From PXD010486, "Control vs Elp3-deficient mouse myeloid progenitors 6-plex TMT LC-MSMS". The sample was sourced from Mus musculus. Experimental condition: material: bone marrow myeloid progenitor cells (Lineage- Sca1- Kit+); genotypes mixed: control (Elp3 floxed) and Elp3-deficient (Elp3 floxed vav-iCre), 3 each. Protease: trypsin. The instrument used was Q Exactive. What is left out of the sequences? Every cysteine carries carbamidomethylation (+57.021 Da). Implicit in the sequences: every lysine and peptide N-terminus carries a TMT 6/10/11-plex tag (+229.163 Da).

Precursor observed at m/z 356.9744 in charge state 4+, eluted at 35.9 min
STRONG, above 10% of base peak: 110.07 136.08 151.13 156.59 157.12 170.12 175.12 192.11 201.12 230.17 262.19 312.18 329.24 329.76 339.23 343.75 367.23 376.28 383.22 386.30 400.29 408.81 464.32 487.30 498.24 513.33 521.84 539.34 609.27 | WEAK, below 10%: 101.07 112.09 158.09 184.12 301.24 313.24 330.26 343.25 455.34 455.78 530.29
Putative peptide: VKIQDAHR
Match confidence: 0.99
Modifications: only the fixed ones; Molecular formula: C57[13C]8H111N17[15N]2O16; Order not shown by the fragments: none
Interpreted peaks:
  343.75 b2++
  230.17 intact tag
  175.12 y1
  400.29 b3++
  521.84 b5++
  110.07 imm. H
  312.18 y2
  156.59 y2++
  192.11 y3++
  383.22 y3
  498.24 y4
  609.27 y5-NH3
  329.24 b1
  513.33 b5-NH3++
  464.32 b4++
  112.09 imm. R-NH3
  101.07 imm. Q
  301.24 a1
  158.09 y1-NH3